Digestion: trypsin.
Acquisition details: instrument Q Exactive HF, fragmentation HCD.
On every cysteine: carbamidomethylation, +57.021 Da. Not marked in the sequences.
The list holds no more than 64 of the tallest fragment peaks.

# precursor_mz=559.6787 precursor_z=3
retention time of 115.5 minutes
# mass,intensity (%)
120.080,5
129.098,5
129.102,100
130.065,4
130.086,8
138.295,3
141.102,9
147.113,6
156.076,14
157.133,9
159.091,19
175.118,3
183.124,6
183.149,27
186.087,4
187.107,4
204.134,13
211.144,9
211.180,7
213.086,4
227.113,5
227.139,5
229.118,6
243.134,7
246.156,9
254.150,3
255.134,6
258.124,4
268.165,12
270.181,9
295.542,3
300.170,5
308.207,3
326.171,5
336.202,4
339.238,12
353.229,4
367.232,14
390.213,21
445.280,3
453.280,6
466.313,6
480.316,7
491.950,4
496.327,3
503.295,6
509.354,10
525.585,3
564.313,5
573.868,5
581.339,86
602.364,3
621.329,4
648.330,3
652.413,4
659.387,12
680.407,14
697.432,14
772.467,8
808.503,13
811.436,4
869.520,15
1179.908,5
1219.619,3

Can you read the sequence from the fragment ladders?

Precursor neutral mass is 1676.014 Da (m/z 559.6787, charge state 3+).

Stepping through the y ions from the C-terminus, beginning from water plus a proton (19.018):
y1 147.113: +128.095 = K
y2 204.134: +57.021 = G
y3 390.213: +186.079 = W
y4 503.295: +113.082 = L/I
y5 602.364: +99.069 = V
y6 659.387: +57.023 = G
y7 772.467: +113.080 = L/I
y8 869.520: +97.053 = P
Difference between MH+ and the last y ion: 807.50 = an unread stretch

Stepping through the b ions from the N-terminus, beginning from a proton (1.007):
b1 183.124: +182.117 = R with the terminal +26.02
b3 353.229: +170.105 = tentatively A + V, or G + L/I, order unknown
b4 466.313: +113.084 = L/I
b5 581.339: +115.026 = D
b6 680.407: +99.068 = V
b7 808.503: +128.096 = K

What the steps support is (+26)-R[gap 170.105]LDVKPLGVLWGK; they leave the rest open. Mass does not tell L from I, so L stands for either.

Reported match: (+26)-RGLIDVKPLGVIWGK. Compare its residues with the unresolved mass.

170.105 Da is GL, whose residues add up to 170.106.
Its calculated mass is 1676.014 Da, and the precursor gives 1676.014.

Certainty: highly likely, 90%
Annotated peaks:
ion	m/z
y1-18	129.102
y1-17	130.086
y1	147.113
imm(W)	159.091
b1	183.124
internal PL-28	183.149
y2-17	187.107
y2	204.134
internal PL	211.144
internal ID	229.118
internal PLG	268.165
internal LGV	270.181
internal IW	300.170
b3-17	336.202
internal KPL	339.238
b3	353.229
internal PLGV	367.232
y3	390.213
b8(2+)	453.280
b4	466.313
internal PLGVI	480.316
y4	503.295
b5-17	564.313
b5	581.339
y5	602.364
a6	652.413
y6	659.387
b6	680.407
y7	772.467
b7	808.503
y8	869.520